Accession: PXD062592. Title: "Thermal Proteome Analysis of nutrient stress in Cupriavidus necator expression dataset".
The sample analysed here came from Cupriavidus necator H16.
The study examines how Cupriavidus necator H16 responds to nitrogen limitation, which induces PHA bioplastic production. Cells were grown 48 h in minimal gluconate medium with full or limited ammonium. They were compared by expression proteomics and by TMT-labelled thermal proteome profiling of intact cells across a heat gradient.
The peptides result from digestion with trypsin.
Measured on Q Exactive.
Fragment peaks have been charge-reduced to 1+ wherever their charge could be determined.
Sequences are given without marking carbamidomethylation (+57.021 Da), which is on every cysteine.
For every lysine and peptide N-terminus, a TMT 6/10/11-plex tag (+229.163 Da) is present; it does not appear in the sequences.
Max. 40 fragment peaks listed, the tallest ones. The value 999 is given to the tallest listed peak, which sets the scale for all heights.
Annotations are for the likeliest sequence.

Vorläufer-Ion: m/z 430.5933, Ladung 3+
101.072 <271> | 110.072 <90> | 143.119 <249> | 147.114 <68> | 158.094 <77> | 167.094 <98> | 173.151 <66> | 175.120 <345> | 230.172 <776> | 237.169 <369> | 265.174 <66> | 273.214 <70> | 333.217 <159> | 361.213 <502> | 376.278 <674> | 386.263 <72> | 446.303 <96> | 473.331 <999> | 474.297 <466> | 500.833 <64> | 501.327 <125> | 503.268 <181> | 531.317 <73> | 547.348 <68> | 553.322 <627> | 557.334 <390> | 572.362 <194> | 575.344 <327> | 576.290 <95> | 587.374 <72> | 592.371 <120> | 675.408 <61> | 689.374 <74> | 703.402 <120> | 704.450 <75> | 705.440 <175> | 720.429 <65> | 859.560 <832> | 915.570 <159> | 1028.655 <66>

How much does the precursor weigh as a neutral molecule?
It comes to 1288.758 Da, via (m/z − 1.00728) × 3.

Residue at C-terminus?
The residue is lysine (K).

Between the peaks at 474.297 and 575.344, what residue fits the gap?
A gap of 101.047 fits threonine (T), residue mass 101.048.

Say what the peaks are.
473.331 y2, 230.172 intact tag, 376.278 y1, 361.213 b1, 474.297 b2, 557.334 b3-H2O, 237.169 y2++, 575.344 b3, 101.072 Imm-Q, 333.217 a1, 703.402 b4, 446.303 a2, 587.374 y3, 547.348 a3, 675.408 a4

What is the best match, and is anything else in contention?
  MLTQNPK	almost certain, 99%